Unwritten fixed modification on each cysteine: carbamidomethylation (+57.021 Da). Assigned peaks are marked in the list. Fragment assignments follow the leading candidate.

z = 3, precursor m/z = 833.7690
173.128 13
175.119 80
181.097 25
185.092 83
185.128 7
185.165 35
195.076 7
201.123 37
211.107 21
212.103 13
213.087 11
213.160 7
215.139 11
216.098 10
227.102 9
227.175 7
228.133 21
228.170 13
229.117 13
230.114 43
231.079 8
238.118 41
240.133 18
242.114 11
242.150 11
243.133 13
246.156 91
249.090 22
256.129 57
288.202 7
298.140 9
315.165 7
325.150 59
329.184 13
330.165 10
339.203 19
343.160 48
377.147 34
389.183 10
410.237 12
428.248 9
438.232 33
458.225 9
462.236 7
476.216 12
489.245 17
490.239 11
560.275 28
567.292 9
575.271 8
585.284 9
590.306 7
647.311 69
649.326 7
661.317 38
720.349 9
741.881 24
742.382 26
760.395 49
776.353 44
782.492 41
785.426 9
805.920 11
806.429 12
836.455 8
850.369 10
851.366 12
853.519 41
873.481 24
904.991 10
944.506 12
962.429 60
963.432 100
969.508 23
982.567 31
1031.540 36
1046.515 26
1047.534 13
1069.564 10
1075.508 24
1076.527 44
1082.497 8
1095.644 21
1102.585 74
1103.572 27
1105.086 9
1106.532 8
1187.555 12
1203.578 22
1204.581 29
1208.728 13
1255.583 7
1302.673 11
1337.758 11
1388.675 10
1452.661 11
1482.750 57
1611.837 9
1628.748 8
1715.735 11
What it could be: unassigned

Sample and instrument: Material from Homo sapiens was analysed. Conditions of this sample: strain: UM-UC-3; material: cultured cells; genotype: empty vector control; health: urothelial carcinoma; medium: DMEM GlutaMAX with 10% fetal calf serum. Protein digestion was performed with trypsin. Note that the data were acquired on Q Exactive with HCD fragmentation.